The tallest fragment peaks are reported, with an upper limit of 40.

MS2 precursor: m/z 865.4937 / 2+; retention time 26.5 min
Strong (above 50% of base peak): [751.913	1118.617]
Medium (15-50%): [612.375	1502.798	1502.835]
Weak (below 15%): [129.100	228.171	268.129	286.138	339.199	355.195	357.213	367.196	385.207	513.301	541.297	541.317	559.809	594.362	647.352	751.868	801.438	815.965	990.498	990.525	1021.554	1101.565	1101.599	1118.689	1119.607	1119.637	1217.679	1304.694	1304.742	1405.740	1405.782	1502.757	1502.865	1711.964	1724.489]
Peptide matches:
  VKPTSVPAFRPGAQFK (0.99)
Elemental formula: C81H128N22O20; Bond coverage: 8 of 15; Observed mass: 1728.973 Da
Annotated peaks: 228.17 = b2 | 268.13 = int. PTS-H2O | 286.14 = int. PTS | 355.20 = int. SVPA | 385.21 = int. PTSV | 513.30 = b5 | 559.81 = y10^2 | 594.36 = b6-H2O | 612.38 = b6 | 647.35 = y6 | 751.91 = y14^2 | 815.97 = y15^2 | 1021.55 = y9 | 1101.60 = y10-NH3 | 1118.62 = y10 | 1217.68 = y11 | 1304.69 = y12 | 1405.74 = y13 | 1502.80 = y14

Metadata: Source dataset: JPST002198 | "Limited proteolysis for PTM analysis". The sample was digested using trypsin. Instrument: TripleTOF 5600.